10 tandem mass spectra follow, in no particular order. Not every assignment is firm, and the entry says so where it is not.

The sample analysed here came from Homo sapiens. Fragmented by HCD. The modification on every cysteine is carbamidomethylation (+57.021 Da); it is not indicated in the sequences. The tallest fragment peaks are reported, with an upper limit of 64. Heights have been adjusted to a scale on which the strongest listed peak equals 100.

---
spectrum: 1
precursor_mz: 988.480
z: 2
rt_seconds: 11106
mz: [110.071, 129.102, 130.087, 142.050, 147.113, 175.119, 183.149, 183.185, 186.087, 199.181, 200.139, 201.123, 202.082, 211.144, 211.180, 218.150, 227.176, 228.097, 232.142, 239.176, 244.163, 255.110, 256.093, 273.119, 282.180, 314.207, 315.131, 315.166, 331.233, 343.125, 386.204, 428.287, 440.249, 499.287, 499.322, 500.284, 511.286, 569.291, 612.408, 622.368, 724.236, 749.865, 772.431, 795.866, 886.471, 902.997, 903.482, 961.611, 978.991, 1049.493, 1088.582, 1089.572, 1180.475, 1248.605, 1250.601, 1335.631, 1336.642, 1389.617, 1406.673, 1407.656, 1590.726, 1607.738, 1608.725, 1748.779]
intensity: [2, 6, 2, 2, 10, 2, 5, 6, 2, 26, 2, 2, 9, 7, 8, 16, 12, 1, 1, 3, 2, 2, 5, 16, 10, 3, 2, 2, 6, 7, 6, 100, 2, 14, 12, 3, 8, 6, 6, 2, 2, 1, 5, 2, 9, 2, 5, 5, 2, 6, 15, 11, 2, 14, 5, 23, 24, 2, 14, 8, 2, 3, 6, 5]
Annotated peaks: 428.29 y4, 1336.64 y12 13C, 1335.63 y12, 273.12 internal-SNA, 218.15 y2, 1088.58 y10, 1248.61 y11, 1406.67 y13, 499.32 y5, 147.11 y1, 282.18 internal-LAP, 202.08 internal-SN, 886.47 y8, 211.14 internal-PL, 331.23 y3, 129.10 y1-H2O, 612.41 y6, 772.43 y7, 183.15 internal-PL-CO, 314.21 y3-NH3, 1607.74 y15, 130.09 y1-NH3, 1590.73 y15-NH3, 186.09 internal-NA, 795.87 y15-NH3²⁺, 255.11 internal-SNA-H2O, 201.12 y2-NH3, 200.14 y2-H2O
Leading candidate: (+42.01)-NIVSNASCTTNCLAPLAK, near certain, 99%

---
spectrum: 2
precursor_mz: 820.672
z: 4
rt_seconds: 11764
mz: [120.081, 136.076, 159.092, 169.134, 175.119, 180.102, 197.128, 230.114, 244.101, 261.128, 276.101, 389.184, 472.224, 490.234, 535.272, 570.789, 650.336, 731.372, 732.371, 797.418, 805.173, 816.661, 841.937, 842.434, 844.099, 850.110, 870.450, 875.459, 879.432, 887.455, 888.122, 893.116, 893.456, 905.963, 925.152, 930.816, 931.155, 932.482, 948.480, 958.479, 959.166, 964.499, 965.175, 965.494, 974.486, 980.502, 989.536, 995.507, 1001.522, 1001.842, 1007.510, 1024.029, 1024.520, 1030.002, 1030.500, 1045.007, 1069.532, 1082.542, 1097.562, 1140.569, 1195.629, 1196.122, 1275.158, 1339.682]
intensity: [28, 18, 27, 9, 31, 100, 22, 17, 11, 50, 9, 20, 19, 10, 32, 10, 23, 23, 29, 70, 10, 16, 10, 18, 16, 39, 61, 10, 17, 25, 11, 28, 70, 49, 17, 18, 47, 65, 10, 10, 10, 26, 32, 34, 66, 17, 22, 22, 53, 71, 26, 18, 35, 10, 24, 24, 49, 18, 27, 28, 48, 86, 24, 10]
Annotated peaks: 1196.12 y23²⁺ 13C, 797.42 y23³⁺, 893.46 y26³⁺ 13C, 974.49 y19²⁺, 932.48 y9, 870.45 y17²⁺, 261.13 b2, 1069.53 y10, 905.96 y18²⁺, 1195.63 y23²⁺, 931.16 y27³⁺ 13C, 850.11 y25³⁺, 965.49 y19-H2O²⁺, 535.27 y10²⁺, 175.12 y1, 732.37 b6, 1140.57 y11, 893.12 y26³⁺, 120.08 F immonium, 1097.56 y21²⁺, 964.50 y28³⁺, 197.13 b2-CH4SO, 389.18 b3, 472.22 b4-H2O, 930.82 y27³⁺, 1024.03 y20²⁺, 842.43 y16²⁺ 13C, 230.11 internal-QT, 841.94 y16²⁺, 948.48 b18-NH3²⁺, 570.79 y11²⁺, 875.46 y8, 490.23 b4, 276.10 internal-M(+15.99)Q
Leading candidate: LM(+15.99)QTLEGTPVFVHAGPFANIAHGNSSIIADR, near certain, 99%

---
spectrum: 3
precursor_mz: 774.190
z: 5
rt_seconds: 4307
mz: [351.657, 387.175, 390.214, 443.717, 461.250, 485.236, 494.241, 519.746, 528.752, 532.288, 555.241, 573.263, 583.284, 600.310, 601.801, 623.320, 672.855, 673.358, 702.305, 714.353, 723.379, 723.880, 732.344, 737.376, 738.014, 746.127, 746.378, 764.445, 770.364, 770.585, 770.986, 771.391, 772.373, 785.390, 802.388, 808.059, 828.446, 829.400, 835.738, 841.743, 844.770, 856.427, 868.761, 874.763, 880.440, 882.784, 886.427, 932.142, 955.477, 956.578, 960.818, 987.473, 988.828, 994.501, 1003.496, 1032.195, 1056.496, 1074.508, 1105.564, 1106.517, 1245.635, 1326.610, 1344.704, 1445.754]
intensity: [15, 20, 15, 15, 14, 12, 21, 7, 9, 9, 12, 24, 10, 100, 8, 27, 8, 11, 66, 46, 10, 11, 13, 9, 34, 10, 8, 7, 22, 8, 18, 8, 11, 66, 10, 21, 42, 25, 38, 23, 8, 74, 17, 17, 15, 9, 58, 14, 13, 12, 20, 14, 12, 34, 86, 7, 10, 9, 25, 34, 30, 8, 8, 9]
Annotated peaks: 702.31 b6, 886.43 b8, 714.35 y6, 828.45 y15²⁺, 994.50 y28³⁺, 738.01 b21³⁺, 1106.52 b21²⁺, 1245.64 y11, 623.32 y11²⁺, 829.40 b15²⁺, 1105.56 y21²⁺, 573.26 b5, 841.74 b24³⁺, 770.36 b22³⁺, 494.24 b9²⁺, 808.06 b23³⁺, 960.82 y27³⁺, 387.18 b7²⁺, 874.76 b25³⁺, 351.66 b6²⁺, 443.72 b8²⁺, 987.47 b9, 485.24 b9-H2O²⁺, 555.24 internal-PPGSSE, 723.88 y13²⁺ 13C, 673.36 y12²⁺ 13C, 723.38 y13²⁺, 1056.50 b10-H2O, 1074.51 b10, 882.78 y25³⁺, 528.75 b10-H2O²⁺, 1445.75 y13, 737.38 y21³⁺, 770.59 parent-H2O⁵⁺, 672.86 y12²⁺, 844.77 y24³⁺, 1344.70 y12, 1032.20 y29³⁺
Leading candidate: RSEAEEAITSFNGHKPPGSSEPITVKFAANPNQNKN, very likely, 90%

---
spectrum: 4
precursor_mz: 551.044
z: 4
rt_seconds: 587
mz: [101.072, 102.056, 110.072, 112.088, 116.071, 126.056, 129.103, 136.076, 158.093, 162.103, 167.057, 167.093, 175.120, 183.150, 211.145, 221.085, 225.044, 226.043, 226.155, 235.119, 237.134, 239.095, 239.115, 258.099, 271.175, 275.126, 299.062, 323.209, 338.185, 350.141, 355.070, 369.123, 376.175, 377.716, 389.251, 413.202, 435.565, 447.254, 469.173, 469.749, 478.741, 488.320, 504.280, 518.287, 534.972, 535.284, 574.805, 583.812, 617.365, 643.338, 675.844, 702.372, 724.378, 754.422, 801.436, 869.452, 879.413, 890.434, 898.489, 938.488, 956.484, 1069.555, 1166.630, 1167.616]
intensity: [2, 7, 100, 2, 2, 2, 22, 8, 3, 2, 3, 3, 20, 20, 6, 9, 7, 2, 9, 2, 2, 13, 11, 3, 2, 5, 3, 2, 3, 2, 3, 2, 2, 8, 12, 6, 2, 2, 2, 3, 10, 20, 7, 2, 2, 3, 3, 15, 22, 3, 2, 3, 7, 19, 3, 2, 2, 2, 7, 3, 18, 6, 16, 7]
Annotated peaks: 110.07 H immonium, 617.37 y5, 488.32 y4, 183.15 internal-PI-CO, 175.12 y1, 754.42 y6, 956.48 y8, 1166.63 y10, 583.81 y10²⁺, 389.25 y3, 239.12 internal-TH, 478.74 y8²⁺, 226.16 internal-PK, 377.72 y6²⁺, 724.38 b13²⁺, 898.49 b8, 102.06 E immonium, 413.20 internal-PISD, 211.15 internal-PI, 275.13 internal-HH, 158.09 y1-NH3, 574.81 y10-H2O²⁺, 535.28 y9²⁺, 643.34 y11-H2O²⁺, 338.19 internal-THV, 869.45 y7, 323.21 b3, 235.12 internal-HP, 112.09 R-NH3 immonium, 237.13 internal-HV, 376.18 internal-THH, 271.18 y2-NH3, 469.17 internal-SDHE
Leading candidate: PPKTHVTHHPISDHEVTLR, near certain, 99%

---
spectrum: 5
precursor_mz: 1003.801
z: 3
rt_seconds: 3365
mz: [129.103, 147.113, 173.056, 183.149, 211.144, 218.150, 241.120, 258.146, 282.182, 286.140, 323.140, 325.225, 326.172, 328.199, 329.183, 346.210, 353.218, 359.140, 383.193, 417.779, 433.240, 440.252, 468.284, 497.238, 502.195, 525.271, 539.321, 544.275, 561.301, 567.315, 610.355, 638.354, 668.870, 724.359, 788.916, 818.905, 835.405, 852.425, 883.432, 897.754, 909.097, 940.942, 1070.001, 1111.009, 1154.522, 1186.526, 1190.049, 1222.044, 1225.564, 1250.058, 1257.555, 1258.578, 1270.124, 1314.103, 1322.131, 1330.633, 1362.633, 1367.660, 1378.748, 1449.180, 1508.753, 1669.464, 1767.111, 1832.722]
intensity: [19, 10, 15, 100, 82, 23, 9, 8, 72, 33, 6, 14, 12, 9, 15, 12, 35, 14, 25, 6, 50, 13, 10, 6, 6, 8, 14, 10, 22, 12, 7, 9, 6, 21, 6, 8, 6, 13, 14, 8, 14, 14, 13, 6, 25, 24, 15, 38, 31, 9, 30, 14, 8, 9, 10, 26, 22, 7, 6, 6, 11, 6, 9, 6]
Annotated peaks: 183.15 internal-LP-CO, 211.14 internal-LP, 282.18 internal-PLA, 433.24 y4, 1222.04 y21²⁺, 353.22 internal-PLAA, 286.14 b3, 1225.56 y22-CH4SO²⁺, 1257.56 y22²⁺, 1330.63 y24-CH4SO²⁺, 383.19 b4, 1154.52 y20-CH4SO²⁺, 1186.53 y20²⁺, 218.15 y2, 561.30 y5, 1362.63 y24²⁺, 724.36 y6, 129.10 y1-H2O, 1190.05 y21-CH4SO²⁺, 329.18 y3-NH3, 173.06 b2, 539.32 a6, 883.43 y15²⁺, 940.94 y16²⁺, 852.43 y7, 440.25 internal-PLAAS, 346.21 y3, 567.32 b6, 1508.75 y13, 147.11 y1, 544.28 y5-NH3, 638.35 b7, 1314.10 y23²⁺, 328.20 y3-H2O, 818.91 y14²⁺, 258.15 a3, 610.36 a7, 835.41 y7-NH3
Leading candidate: DGLPLAASM(+15.99)QEDEQSGRDLQQYQSQAK, near certain, 99%

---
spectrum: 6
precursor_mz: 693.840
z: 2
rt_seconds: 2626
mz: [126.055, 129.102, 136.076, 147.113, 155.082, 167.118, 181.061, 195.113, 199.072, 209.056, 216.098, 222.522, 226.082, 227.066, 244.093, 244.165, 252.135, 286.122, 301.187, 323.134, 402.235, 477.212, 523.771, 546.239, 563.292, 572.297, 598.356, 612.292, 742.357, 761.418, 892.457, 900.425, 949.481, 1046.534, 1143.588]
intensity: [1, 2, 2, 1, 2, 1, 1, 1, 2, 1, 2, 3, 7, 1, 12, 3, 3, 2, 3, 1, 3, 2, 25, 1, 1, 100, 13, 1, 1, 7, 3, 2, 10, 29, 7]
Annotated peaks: 572.30 y11²⁺, 1046.53 y10, 523.77 y10²⁺, 598.36 y6, 244.09 b2, 949.48 y9, 761.42 y7, 226.08 b2-H2O, 1143.59 y11, 244.17 y2, 892.46 y8, 402.24 y4, 301.19 y3, 252.14 internal-PPG, 155.08 internal-PG, 477.21 b5-H2O, 216.10 a2, 129.10 y1-H2O, 136.08 Y immonium, 286.12 internal-PGM, 546.24 internal-PPGMY, 323.13 b3-H2O, 563.29 y11-H2O²⁺, 147.11 y1, 167.12 internal-PP-CO, 195.11 internal-PP, 227.07 b2-NH3
Leading candidate: Q(+0.98)NPPGMYPVTGPK, toss-up, 55% / QN(+0.98)PPGMYPVTGPK, toss-up, 45%

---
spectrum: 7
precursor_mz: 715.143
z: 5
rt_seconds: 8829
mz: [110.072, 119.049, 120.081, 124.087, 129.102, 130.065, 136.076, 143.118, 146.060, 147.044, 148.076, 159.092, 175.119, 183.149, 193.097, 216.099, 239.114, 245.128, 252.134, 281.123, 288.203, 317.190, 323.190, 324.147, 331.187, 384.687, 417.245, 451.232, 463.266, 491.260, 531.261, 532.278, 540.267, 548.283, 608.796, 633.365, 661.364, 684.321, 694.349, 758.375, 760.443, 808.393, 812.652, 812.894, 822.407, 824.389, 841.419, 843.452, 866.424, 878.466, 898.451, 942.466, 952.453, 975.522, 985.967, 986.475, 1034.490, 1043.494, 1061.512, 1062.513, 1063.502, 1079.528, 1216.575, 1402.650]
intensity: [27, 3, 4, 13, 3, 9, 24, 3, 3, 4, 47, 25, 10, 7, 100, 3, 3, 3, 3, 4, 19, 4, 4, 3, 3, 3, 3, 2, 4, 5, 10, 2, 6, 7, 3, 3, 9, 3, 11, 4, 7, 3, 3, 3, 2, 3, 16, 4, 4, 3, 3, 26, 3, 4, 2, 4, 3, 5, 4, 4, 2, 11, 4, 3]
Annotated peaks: 110.07 H immonium, 942.47 y7, 159.09 W immonium, 136.08 Y immonium, 288.20 y2, 841.42 y6, 694.35 y5, 1079.53 y8, 531.26 y8-H2O²⁺, 175.12 y1, 540.27 y8²⁺, 1216.58 y9, 1062.51 y8-H2O 13C, 120.08 F immonium, 1061.51 y8-H2O, 758.38 y11²⁺, 216.10 internal-TN, 239.11 internal-HT, 417.25 y3, 608.80 y9²⁺, 1402.65 y10, 808.39 b7-NH3, 324.15 internal-WH, 824.39 y6-NH3
Leading candidate: KYPIEHGIVTNWDDMEKIWHHTFYNELR, very likely, 90%

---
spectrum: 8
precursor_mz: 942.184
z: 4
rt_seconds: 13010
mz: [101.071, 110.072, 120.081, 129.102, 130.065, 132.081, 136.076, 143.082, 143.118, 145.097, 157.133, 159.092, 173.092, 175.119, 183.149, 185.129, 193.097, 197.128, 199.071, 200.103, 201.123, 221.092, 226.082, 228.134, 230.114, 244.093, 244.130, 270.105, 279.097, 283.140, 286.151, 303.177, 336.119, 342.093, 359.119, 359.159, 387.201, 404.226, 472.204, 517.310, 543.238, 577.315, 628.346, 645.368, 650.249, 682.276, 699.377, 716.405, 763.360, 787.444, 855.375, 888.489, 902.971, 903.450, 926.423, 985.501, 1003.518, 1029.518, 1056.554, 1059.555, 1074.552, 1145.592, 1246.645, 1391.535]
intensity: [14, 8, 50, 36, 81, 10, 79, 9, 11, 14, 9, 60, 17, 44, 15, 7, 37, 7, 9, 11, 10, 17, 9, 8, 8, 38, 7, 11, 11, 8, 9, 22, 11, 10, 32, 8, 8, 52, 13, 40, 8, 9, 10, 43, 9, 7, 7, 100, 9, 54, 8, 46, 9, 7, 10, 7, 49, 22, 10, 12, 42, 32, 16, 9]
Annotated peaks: 716.41 y6, 136.08 Y immonium, 159.09 W immonium, 787.44 y7, 404.23 y3, 1003.52 y9, 888.49 y8, 175.12 y1, 645.37 y5, 1074.55 y10, 517.31 y4, 244.09 internal-DQ, 193.10 a2, 359.12 internal-DQD, 1145.59 y11, 303.18 y2, 221.09 b2, 173.09 internal-TA, 1246.65 y12, 145.10 internal-TA-CO, 101.07 Q immonium, 472.20 internal-LNED, 336.12 b3, 200.10 internal-AQ, 279.10 internal-YD, 628.35 y5-NH3, 201.12 internal-LS, 286.15 y2-NH3, 157.13 internal-IA-CO, 1391.54 b12, 143.08 internal-AA, 387.20 y3-NH3, 230.11 internal-TQ, 359.16 internal-TAAD, 228.13 internal-LN, 985.50 y9-H2O, 185.13 internal-IA, 244.13 internal-KD, 699.38 y6-NH3
Leading candidate: GYDQDAYDGKDYIALNEDLSSWTAADTAAQITQR, very likely, 90%

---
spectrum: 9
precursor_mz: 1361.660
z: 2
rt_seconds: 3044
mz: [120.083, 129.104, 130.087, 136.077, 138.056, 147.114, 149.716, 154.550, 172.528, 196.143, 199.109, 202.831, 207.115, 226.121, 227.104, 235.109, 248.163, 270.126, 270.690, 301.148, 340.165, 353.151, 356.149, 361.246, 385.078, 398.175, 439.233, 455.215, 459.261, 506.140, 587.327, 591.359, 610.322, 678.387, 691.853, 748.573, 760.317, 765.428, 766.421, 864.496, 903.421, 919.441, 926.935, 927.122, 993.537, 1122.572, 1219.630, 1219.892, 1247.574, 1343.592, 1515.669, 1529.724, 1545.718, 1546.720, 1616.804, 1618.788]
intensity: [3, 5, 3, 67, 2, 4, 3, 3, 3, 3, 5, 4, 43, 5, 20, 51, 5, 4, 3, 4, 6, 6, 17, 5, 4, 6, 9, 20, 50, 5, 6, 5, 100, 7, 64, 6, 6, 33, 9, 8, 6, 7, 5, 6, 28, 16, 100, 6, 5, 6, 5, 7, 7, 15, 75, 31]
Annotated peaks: 610.32 y11²⁺, 1219.63 y11, 1616.80 y14, 136.08 Y immonium, 691.85 y12²⁺, 235.11 internal-SF, 207.12 internal-SF-CO, 765.43 y7, 993.54 y9, 455.22 internal-PEEV, 227.10 internal-PE, 356.15 internal-PEE, 1122.57 y10, 864.50 y8, 678.39 y6, 398.18 internal-SFY, 361.25 y3, 199.11 internal-PE-CO, 248.16 y2, 591.36 y5, 129.10 y1-H2O, 147.11 y1, 120.08 F immonium, 130.09 y1-NH3
Leading candidate: (+43.01)-QVEYKGETKSFYPEEVSSMVLTK, very likely, 90%

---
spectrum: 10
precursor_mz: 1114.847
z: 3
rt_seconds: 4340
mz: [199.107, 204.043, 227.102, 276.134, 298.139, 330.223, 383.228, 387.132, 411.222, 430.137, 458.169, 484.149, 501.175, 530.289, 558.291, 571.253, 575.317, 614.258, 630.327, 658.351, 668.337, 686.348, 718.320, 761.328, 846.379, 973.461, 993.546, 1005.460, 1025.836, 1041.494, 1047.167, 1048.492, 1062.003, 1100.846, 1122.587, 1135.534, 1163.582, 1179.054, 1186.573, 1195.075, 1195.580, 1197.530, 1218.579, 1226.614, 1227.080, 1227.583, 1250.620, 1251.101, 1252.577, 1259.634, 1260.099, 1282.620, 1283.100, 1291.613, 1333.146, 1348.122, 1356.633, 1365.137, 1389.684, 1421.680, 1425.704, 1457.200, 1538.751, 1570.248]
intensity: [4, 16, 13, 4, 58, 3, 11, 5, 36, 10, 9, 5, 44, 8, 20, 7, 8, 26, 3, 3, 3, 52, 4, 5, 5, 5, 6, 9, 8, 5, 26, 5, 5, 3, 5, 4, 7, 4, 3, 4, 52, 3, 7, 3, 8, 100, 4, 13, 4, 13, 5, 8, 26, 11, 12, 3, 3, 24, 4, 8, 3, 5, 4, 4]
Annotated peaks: 458.17 b4, 571.25 b5, 846.38 b7, 387.13 b3, 718.32 b6
Leading candidate: CPEAIFQPSFLGIESSGIHETTFNSIMK(+42.01)C, toss-up, 60% / something unlisted, toss-up, 40%